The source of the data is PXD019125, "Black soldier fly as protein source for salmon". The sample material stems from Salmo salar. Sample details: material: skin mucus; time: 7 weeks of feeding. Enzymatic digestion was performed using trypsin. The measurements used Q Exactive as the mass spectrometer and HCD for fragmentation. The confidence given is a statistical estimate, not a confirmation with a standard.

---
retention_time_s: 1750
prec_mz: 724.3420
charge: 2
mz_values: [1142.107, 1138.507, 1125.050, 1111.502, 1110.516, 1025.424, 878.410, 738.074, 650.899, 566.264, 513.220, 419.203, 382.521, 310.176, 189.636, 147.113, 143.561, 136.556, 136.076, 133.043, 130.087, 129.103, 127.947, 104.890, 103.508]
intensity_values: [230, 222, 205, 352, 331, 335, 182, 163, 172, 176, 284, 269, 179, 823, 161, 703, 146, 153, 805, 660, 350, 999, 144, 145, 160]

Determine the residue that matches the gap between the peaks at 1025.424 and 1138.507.
Spacing 113.083 -> leucine or isoleucine (L/I), residue mass 113.084.

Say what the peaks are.
129.103 (y1-H2O) | 130.087 (y1-NH3) | 133.043 (imm(C(cam))) | 136.076 (imm(Y)) | 147.113 (y1) | 310.176 (y2) | 419.203 (b3) | 513.220 (b8(2+)) | 1025.424 (b8) | 1110.516 (a9) | 1138.507 (b9)

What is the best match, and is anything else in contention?
* RFDFQGNC(cam)IYK (confident)

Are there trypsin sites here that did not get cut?
1 in total, after R1.